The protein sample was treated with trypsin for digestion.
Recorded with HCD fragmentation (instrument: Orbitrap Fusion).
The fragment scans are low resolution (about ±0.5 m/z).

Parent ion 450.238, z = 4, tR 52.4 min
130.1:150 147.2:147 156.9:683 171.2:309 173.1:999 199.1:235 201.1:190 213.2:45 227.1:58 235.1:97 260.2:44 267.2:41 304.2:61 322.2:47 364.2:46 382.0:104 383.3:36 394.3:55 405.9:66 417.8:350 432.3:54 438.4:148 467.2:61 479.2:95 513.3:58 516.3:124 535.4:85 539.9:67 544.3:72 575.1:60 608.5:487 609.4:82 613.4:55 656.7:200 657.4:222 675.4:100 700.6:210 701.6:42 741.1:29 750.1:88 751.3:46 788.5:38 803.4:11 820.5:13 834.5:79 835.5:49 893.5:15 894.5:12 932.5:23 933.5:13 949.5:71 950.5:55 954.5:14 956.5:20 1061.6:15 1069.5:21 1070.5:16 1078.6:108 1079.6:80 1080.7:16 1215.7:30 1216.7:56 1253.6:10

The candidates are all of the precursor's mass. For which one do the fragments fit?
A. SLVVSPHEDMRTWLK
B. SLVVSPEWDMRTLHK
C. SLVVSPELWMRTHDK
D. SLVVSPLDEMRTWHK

A
Matched b and y ion counts: 19 for A, 12 for B, 12 for C and 12 for D.

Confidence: 99%
Interpreted peaks: 130.1 y1-NH3; 147.2 y1; 173.1 a2; 201.1 b2; 260.2 y2; 405.9 y9+++; 417.8 y6++ or b11+++; 438.4 y10+++; 608.5 y9++; 656.7 y10++; 700.6 y11++; 741.1 y12-H2O++; 750.1 y12++; 834.5 y6; 835.5 y6 isotope; 932.5 y7-NH3; 933.5 y7-NH3 isotope; 949.5 y7; 950.5 y7 isotope; 1078.6 y8; 1079.6 y8 isotope; 1215.7 y9